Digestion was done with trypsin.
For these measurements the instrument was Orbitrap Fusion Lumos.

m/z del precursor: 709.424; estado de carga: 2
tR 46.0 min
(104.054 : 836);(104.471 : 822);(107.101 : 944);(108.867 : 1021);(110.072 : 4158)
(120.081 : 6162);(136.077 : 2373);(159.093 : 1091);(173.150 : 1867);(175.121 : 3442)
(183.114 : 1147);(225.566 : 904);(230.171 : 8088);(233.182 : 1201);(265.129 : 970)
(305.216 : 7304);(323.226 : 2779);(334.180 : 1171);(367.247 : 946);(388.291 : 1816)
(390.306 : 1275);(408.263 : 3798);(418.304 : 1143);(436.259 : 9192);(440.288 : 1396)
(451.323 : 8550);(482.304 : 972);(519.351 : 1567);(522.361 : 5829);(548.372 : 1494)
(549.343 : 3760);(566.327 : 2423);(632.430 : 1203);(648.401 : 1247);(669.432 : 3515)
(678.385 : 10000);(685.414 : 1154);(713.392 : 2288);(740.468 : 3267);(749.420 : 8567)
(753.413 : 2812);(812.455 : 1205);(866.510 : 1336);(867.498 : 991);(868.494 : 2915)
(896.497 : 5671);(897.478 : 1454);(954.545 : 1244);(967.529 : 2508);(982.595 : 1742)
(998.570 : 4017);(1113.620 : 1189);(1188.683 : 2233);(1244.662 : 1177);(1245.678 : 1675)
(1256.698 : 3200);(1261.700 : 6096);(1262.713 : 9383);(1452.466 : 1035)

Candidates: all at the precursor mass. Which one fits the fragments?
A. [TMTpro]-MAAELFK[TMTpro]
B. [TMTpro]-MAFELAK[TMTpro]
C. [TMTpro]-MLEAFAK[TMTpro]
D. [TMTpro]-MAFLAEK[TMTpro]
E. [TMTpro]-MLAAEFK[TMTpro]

Pick C, [TMTpro]-MLEAFAK[TMTpro].

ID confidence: 99%
Annotation:
678.39: b(3)
436.26: b(1)
749.42: b(4)
451.32: y(1)
305.22: cleaved tag
120.08: imm. F
522.36: y(2)
896.50: b(5)
408.26: a(1)
549.34: b(2)
669.43: y(3)
740.47: y(4)
868.49: a(5)
967.53: b(6)
982.60: y(6)
104.05: imm. M